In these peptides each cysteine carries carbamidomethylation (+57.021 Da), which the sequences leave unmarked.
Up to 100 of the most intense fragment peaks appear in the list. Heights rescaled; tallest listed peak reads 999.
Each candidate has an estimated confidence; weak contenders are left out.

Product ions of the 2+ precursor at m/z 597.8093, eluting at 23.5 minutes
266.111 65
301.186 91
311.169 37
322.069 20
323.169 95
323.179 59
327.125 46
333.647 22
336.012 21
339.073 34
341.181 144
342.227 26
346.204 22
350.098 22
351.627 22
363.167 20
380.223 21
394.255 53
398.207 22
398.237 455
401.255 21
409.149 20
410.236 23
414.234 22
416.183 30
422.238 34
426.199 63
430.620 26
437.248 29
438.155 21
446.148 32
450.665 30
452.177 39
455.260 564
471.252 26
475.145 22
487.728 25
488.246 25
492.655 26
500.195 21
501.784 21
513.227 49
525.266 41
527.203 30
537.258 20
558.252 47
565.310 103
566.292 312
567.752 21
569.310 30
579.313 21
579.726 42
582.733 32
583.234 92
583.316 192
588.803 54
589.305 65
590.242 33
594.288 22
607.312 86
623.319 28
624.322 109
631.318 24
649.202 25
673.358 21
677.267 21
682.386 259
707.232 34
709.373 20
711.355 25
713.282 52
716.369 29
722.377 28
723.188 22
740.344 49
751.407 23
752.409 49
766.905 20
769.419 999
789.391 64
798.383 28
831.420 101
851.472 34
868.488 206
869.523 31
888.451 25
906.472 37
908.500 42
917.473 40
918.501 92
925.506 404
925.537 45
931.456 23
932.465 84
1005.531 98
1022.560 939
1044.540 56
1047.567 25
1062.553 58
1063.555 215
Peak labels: y3 +PGK = 301.186 | y4 +P = 398.237 | y5 +G = 455.260 | y6 +Q = 583.316 | y7 +V = 682.386 | y8 +S = 769.419 | y9 +V = 868.488 | y10 +G = 925.506 | y11 +P = 1022.560 | b4 = 327.125 | b5 +V = 426.199 | b6 +S = 513.227 | b8 +VQ = 740.344 | y6-NH3 = 566.292 | y8-H2O = 751.407 | y9-NH3 = 851.472 | y11-NH3 = 1005.531 | b7-H2O = 594.288 | p-H2O++ = 588.803 | int(PGVS) = 341.181 | int(VSVQ) = 414.234 | p-H2O++ iso1 = 589.305
Interpretation: GDPGVSVQGPPGK
Probability correct: 99%
Mods: none; Calculated monoisotopic mass: 1193.6041 Da; Share of listed intensity explained: 62%; Neutral mass: 1193.604 Da; Stretches of unproven order: G1-D2, P11-K13

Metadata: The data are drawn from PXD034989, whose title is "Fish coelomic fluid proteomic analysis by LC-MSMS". Proteins were digested with trypsin. Acquisition instrument: timsTOF Pro.